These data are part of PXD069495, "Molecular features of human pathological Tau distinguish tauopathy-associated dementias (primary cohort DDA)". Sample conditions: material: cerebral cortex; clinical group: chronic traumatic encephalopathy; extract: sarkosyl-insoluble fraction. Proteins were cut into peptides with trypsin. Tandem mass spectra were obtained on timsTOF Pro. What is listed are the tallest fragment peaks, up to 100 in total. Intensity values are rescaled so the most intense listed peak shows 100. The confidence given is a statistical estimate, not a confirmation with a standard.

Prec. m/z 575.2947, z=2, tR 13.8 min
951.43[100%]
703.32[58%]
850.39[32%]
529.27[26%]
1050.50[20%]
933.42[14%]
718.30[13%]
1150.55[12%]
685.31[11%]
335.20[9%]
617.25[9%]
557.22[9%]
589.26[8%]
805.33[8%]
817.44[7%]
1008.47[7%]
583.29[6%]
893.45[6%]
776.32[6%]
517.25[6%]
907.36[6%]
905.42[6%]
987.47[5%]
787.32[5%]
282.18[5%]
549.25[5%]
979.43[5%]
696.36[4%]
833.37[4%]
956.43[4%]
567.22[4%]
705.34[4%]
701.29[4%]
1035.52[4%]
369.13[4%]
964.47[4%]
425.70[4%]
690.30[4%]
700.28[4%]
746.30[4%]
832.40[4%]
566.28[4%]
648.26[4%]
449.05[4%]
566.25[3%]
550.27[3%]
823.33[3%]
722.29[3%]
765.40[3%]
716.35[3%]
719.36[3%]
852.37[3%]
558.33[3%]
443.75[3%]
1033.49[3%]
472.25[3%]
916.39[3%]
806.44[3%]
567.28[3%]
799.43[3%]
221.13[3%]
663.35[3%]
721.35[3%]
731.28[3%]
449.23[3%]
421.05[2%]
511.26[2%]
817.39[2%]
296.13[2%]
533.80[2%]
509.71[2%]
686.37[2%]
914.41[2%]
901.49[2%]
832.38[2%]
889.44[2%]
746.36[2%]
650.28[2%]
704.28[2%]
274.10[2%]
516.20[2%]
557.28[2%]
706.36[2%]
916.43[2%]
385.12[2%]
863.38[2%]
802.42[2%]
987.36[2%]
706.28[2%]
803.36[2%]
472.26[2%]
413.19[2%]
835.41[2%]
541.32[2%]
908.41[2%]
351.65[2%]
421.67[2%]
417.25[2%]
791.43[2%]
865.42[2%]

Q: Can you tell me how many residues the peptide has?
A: Length: 10 residues.

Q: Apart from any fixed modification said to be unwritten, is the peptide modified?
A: Yes, the peptide is modified: propionamide on C5.

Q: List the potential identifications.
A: VVTFC[+71.0371]GHTSK - 99%

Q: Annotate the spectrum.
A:
| m/z | ion |
|---|---|
| 951.43 | y8 |
| 703.32 | y6 |
| 850.39 | y7 |
| 529.27 | y5 |
| 1050.50 | y9 |
| 933.42 | y8-H2O |
| 685.31 | y6-H2O |
| 335.20 | y3 |
| 517.25 | y9-NH3^2 |
| 282.18 | b3-H2O |
| 833.37 | y7-NH3 |
| 369.13 | C[+71.0371]GH internal |
| 425.70 | y7^2 |
| 566.28 | parent-H2O^2 |
| 1033.49 | y9-NH3 |
| 472.25 | y4 |
| 511.26 | y5-H2O |
| 296.13 | GHT internal |
| 832.38 | y7-H2O |
| 516.20 | FC[+71.0371]GH internal |
| 916.43 | b8 |

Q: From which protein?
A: Complement C1q subcomponent subunit C (C1QC, P02747), residues 189 to 198.

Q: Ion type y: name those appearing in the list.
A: y3, y4, y5, y6, y7, y8 and y9.